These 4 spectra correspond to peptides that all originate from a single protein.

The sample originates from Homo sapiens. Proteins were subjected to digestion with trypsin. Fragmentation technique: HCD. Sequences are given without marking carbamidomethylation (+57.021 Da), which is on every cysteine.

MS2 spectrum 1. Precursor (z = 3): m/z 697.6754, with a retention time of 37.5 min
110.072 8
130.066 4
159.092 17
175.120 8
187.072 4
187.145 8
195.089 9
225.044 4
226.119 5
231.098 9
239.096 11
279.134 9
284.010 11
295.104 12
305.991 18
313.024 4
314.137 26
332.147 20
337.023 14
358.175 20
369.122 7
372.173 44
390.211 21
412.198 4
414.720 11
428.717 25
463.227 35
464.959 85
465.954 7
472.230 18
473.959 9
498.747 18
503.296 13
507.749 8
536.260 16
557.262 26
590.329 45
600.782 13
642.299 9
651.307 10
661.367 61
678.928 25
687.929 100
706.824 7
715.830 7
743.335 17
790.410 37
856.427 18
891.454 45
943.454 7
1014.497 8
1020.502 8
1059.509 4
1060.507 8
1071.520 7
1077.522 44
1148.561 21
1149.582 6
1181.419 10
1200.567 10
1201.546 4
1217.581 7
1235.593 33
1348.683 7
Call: HGHPQWLSAGQ(+0.98)TEASLSQR
Confidence in the match: 0.99
Peak labels: imm(H) (110.072), imm(W) (159.092), y1 (175.120), int. GQ(+0.98) (187.072), b2 (195.089), int. PQ (226.119), int. Q(+0.98)T (231.098), b5^2+ (279.134), b3-H2O (314.137), b3 (332.147), b6^2+ (372.173), y3 (390.211), int. PQW (412.198), b7^2+ (428.717), b8-H2O^2+ (463.227), b8^2+ (472.230), b9-H2O^2+ (498.747), y4 (503.296), b9^2+ (507.749), b10^2+ (536.260), b5 (557.262), y5 (590.329), b11^2+ (600.782), b12-H2O^2+ (642.299), b12^2+ (651.307), y6 (661.367), b13-H2O^2+ (706.824), b13^2+ (715.830), b6 (743.335), y7 (790.410), b7 (856.427), y8 (891.454), b8 (943.454), b9 (1014.497), y9 (1020.502), y10-H2O (1059.509), y10-NH3 (1060.507), b10 (1071.520), y10 (1077.522), y11 (1148.561), b11 (1200.567), y12-H2O (1217.581), y12 (1235.593), y13 (1348.683)

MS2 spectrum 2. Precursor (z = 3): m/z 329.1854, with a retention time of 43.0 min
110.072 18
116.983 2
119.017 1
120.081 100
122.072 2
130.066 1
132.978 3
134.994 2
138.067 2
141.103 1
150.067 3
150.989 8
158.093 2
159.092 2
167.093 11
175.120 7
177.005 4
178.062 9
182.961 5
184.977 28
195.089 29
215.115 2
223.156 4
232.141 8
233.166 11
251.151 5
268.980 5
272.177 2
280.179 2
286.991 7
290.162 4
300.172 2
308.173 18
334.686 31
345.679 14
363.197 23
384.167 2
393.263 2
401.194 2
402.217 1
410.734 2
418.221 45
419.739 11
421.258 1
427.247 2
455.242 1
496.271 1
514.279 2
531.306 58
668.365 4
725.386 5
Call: FLGHLWGR
Confidence in the match: 0.99
Peak labels: imm(H) (110.072), imm(F) (120.081), y1-NH3 (158.093), imm(W) (159.092), int. GH-CO (167.093), y1 (175.120), int. GH (195.089), y2-NH3 (215.115), int. HL-CO (223.156), y2 (232.141), a2 (233.166), int. HL (251.151), b3-H2O (300.172), int. LGH (308.173), y5^2+ (334.686), y6^2+ (363.197), y3-NH3 (401.194), y3 (418.221), y7^2+ (419.739), int. LGHL (421.258), a4 (427.247), b4 (455.242), y4-NH3 (514.279), y4 (531.306), y5 (668.365), y6 (725.386)

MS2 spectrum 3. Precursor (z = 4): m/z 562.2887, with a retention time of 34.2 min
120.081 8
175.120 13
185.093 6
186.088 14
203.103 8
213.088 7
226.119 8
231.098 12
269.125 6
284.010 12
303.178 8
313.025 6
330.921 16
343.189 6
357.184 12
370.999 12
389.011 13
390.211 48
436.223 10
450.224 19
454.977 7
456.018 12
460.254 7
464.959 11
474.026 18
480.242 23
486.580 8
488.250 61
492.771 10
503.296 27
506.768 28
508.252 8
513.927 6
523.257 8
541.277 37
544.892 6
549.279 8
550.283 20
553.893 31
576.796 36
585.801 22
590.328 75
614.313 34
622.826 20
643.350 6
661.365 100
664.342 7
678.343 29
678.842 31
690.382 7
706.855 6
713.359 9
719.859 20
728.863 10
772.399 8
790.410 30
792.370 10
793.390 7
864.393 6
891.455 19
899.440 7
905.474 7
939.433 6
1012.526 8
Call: RHGHPQWLSAGQTEASLSQR
Confidence in the match: 0.99
Peak labels: y1 (175.120), int. GQ (186.088), int. TE-CO (203.103), int. TE-H2O (213.088), int. PQ (226.119), int. TE (231.098), y2 (303.178), b6^2+ (357.184), y3 (390.211), b7^2+ (450.224), a4 (460.254), b4 (488.250), y4 (503.296), b8^2+ (506.768), b9-H2O^2+ (541.277), b9^2+ (550.283), b10-H2O^2+ (576.796), b10^2+ (585.801), y5 (590.328), b11^2+ (614.313), y6-H2O (643.350), y6 (661.365), b12^2+ (678.343), b12^2+ M+1 (678.842), b6 (713.359), b13-H2O^2+ (719.859), b13^2+ (728.863), y7-H2O (772.399), y7 (790.410), b14^2+ (793.390), y8 (891.455), b7 (899.440), b8 (1012.526)

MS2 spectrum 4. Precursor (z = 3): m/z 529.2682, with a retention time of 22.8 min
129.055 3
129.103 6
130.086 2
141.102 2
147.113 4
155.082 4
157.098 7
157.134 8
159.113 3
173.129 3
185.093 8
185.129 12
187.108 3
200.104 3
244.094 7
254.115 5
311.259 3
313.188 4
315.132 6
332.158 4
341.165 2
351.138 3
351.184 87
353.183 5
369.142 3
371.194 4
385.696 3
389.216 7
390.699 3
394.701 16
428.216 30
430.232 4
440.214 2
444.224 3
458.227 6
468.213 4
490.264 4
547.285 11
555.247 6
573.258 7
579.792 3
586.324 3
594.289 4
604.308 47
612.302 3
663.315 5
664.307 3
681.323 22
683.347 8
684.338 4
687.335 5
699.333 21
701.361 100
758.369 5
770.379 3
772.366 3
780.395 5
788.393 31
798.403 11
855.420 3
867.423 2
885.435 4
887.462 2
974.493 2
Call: IAQDPSSVSPGGTGGQK
Confidence in the match: 0.99
Peak labels: y1-H2O (129.103), y1-NH3 (130.086), y1 (147.113), int. PG (155.082), int. PS-CO (157.098), a2 (157.134), int. SV-CO (159.113), int. PS (185.093), b2 (185.129), int. SV (187.108), int. AQ (200.104), int. QD (244.094), b3 (313.188), int. AQD (315.132), y8^2+ (351.184), int. PSSV (371.194), y9-H2O^2+ (385.696), y4 (389.216), y9^2+ (394.701), b4 (428.216), int. PSSVS (458.227), y5 (490.264), y6 (547.285), y13^2+ (579.792), b6-H2O (594.289), y7 (604.308), b6 (612.302), b7-H2O (681.323), y8-H2O (683.347), y8-NH3 (684.338), b7 (699.333), y8 (701.361), y9-H2O (770.379), b8-H2O (780.395), y9 (788.393), b8 (798.403), b9-H2O (867.423), b9 (885.435), y10 (887.462), y11 (974.493)

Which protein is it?
Autophagy-related protein 9B (ATG9B, Q674R7).

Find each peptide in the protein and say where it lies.
RHGHPQWLSAGQTEASLSQR (679-698), HGHPQWLSAGQTEASLSQR (680-698), FLGHLWGR (727-734), IAQDPSSVSPGGTGGQK (803-819).

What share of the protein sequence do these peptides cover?
45 of the 924 residues, or 5%.